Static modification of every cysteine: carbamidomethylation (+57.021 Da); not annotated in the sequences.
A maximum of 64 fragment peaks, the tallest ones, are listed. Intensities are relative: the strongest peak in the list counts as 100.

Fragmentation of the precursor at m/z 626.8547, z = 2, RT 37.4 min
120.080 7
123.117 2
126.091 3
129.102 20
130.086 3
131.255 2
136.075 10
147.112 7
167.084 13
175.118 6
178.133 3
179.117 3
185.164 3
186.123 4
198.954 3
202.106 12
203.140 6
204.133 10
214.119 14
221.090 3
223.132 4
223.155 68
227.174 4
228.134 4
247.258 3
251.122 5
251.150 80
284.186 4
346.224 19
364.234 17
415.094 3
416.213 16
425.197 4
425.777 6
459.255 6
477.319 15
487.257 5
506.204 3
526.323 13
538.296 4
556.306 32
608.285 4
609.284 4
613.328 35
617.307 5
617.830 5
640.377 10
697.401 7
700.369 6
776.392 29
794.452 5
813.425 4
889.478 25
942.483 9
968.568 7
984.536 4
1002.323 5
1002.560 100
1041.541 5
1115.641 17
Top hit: HILLYGPPGTGK (50%); else HLLLYGPPGTGK (50%)
Peak annotations under the best match: 129.10 is y_1-H2O, 130.09 is y_1-NH3, 136.08 is Y immonium, 147.11 is y_1, 186.12 is y_2-H2O, 204.13 is y_2, 221.09 is internal YG, 223.16 is a_2, 227.17 is internal IL, 251.15 is b_2, 346.22 is b_3-H2O, 364.23 is b_3, 459.26 is y_5, 477.32 is b_4, 538.30 is y_6-H2O, 556.31 is y_6, 613.33 is y_7, 640.38 is b_5, 697.40 is b_6, 776.39 is y_8, 794.45 is b_7, 889.48 is y_9, 1002.56 is y_10, 1115.64 is y_11

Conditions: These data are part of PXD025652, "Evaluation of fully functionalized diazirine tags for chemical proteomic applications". The sample comes from Homo sapiens. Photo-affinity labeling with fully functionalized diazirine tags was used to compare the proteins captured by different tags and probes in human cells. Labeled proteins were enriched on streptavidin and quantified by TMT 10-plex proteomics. Peptides were generated by digestion with trypsin. Fragmentation by HCD; spectra measured on Orbitrap Fusion Lumos.